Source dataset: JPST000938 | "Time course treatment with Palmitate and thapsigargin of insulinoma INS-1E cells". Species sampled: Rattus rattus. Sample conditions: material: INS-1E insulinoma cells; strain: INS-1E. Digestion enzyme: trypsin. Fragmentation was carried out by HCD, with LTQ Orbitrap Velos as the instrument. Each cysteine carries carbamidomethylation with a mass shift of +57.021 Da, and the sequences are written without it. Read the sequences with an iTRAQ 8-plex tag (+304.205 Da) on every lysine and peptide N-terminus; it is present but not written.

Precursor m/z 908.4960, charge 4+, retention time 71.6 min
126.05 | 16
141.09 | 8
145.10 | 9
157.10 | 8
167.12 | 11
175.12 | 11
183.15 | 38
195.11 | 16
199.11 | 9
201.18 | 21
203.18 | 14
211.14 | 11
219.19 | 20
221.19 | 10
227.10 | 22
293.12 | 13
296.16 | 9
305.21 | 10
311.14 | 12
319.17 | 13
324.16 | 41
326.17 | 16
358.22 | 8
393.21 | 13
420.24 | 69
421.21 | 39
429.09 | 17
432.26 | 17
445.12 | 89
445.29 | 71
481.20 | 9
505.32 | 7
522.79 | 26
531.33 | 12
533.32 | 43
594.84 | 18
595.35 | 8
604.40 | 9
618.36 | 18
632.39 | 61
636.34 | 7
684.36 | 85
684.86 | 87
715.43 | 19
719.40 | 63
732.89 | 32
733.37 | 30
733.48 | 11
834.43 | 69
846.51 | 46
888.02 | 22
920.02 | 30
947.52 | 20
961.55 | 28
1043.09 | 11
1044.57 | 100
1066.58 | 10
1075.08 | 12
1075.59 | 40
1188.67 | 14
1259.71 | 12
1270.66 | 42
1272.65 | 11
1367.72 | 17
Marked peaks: y1 +R at 175.12; y3 +SG at 319.17; y4 +I at 432.26; y5 +V at 531.33; y6 +S at 618.36; y7 +T at 719.40; y8 +D at 834.43; y9 +I at 947.52; y10 +P at 1044.57; y10++ at 522.79; y12 +PE at 1270.66; y13 +P at 1367.72; y13++ at 684.36; y14++ +P at 732.89; b1 +D at 420.24; b2 +L at 533.32; b3 +V at 632.39; b6 +TLD at 961.55; b7 +N at 1075.59; b8 +L at 1188.67; b9 +A at 1259.71; b11++ +KM(+15.99) at 920.02; b4-H2O at 715.43; b15-H2O++ at 1075.08; a2 at 505.32; a3 at 604.40; internal PP-CO at 167.12; internal PI-CO at 183.15; internal PP at 195.11; internal PE-CO at 199.11; internal PI at 211.14; internal PE at 227.10; internal PPE at 324.16; internal PID at 326.17; internal PPPE at 421.21; cleaved tag at 305.21; y13++ 13C at 684.86
Best candidate: DLVTLDNLAKM(+15.99)PGSSPPPEPIDTSVISGR, probability 99%
Mods: oxidation on M11
Elemental formula: C144[13C]14H264N40[15N]2O52S
Calculated monoisotopic mass: 3629.9436 Da
Share of listed intensity explained: 69%
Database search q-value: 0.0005
Protein: Marker of proliferation Ki-67 (Mki67, D4A0Y6)
Stretches of unproven order: T4-D6, K10-M11, P12-S15, P18-E19, S27-G28